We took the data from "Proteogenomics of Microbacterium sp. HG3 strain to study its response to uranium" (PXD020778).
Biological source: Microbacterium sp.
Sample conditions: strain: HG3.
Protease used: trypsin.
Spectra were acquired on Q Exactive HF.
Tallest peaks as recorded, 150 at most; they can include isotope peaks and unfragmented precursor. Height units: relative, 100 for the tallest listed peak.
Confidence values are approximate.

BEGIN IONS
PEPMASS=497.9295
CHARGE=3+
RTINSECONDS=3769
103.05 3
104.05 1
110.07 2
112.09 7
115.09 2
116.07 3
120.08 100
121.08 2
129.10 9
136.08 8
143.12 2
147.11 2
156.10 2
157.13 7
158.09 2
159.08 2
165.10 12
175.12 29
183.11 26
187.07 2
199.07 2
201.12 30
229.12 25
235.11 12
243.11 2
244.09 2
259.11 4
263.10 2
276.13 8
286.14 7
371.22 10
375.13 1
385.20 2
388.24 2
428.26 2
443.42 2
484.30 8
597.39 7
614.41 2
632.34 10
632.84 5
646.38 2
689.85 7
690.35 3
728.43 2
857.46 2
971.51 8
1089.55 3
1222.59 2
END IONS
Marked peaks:
175.12 → y1
388.24 → y3
614.41 → y5
632.34 → y10^2+
689.85 → y11^2+
229.12 → b2
158.09 → y1-NH3
371.22 → y3-NH3
484.30 → y4-NH3
597.39 → y5-NH3
728.43 → y6-NH3
857.46 → y7-NH3
971.51 → y8-NH3
201.12 → a2
235.11 → DF-CO internal
243.11 → QN internal
244.09 → NE internal
263.10 → DF internal
276.13 → FQ internal
104.05 → Imm-M
112.09 → Imm-R-NH3
120.08 → Imm-F
121.08 → Imm-F 13C
632.84 → y10^2+ 13C
690.35 → y11^2+ 13C
First choice: LDFQNEMLLGRR, probability 0.90
Modified residues: none | Calculated mass: 1490.7664 Da | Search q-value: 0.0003 | Measured neutral mass: 1490.767 Da | Residues whose order the peaks leave open: F3-M7, G10-R11